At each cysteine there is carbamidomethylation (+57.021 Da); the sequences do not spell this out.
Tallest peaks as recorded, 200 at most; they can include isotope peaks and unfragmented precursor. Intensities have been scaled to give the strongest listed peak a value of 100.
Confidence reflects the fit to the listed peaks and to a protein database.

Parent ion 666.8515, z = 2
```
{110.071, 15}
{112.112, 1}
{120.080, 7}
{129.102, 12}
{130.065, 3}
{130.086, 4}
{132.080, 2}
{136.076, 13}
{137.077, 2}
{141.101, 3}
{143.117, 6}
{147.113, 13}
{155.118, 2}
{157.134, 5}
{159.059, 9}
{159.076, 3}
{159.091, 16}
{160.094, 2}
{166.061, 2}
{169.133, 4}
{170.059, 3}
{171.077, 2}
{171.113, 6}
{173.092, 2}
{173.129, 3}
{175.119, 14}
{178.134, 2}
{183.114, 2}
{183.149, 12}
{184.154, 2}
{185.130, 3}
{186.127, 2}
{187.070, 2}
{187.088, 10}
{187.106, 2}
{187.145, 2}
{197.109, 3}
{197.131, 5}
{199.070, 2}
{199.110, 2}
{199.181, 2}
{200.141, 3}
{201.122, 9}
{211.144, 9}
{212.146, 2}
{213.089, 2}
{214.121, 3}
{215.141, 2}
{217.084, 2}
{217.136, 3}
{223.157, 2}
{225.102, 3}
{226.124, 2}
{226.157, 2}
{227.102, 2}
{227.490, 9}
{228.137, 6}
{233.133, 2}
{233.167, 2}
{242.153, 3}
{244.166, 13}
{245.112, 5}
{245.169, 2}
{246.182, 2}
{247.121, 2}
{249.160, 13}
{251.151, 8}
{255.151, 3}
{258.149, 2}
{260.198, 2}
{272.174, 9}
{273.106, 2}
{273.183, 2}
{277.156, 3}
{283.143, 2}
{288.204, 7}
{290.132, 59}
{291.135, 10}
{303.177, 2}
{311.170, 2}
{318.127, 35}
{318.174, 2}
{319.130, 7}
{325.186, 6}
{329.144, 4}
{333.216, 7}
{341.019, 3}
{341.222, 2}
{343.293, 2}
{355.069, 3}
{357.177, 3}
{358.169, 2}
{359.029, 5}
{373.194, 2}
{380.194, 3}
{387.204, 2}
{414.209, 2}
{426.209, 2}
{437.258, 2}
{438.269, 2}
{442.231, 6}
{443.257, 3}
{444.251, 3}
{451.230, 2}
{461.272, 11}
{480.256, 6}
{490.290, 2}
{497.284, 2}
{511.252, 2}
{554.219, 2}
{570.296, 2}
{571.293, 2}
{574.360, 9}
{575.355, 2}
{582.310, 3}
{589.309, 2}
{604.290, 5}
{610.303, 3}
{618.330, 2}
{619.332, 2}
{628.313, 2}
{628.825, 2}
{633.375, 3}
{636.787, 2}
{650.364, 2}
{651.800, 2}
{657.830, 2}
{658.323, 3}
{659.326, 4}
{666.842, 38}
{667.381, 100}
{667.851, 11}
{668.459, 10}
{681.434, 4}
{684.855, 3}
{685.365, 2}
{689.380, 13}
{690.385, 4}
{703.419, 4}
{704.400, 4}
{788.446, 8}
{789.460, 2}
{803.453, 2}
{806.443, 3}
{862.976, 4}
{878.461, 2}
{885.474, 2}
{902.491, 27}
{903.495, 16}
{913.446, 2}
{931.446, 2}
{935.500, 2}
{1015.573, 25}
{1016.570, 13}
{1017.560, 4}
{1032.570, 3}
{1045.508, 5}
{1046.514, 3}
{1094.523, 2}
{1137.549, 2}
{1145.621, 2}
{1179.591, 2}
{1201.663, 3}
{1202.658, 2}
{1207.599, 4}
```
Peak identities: {"290.132": "a2", "318.127": "b2", "902.491": "y8", "1015.573": "y9", "159.091": "imm(W)", "903.495": "y8 iso1", "1016.570": "y9 iso1", "689.380": "y6", "147.113": "y1", "129.102": "y1-H2O", "461.272": "y4", "291.135": "a2 iso1", "574.360": "y5", "788.446": "y7", "333.216": "y3", "319.130": "b2 iso1", "442.231": "internal INVD", "130.086": "y1-NH3", "690.385": "y6 iso1", "329.144": "internal NVD", "357.177": "internal DIQ", "443.257": "y4-H2O", "444.251": "y4-NH3", "1201.663": "y10", "246.182": "y2", "1202.658": "y10 iso1", "885.474": "y8-NH3", "160.094": "imm(W) iso1"}
Match: MWINVDIQSVK
P(correct): 99%
Other contenders: nothing close
Modified residues: none | Elemental formula: C60H97N15O17S | Error: -1.7 ppm | Share of listed intensity explained: 34% | Backbone bonds with an ion: 10 of 10 | Residues the ladder does not order: none

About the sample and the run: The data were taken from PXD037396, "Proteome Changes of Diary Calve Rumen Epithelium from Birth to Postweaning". In terms of species, the sample is from Bos taurus. Sample conditions: strain: Holstein; material: rumen epithelium. The peptides come from proteins digested with trypsin. The mass spectrometer used was Q Exactive HF, with HCD as the fragmentation method.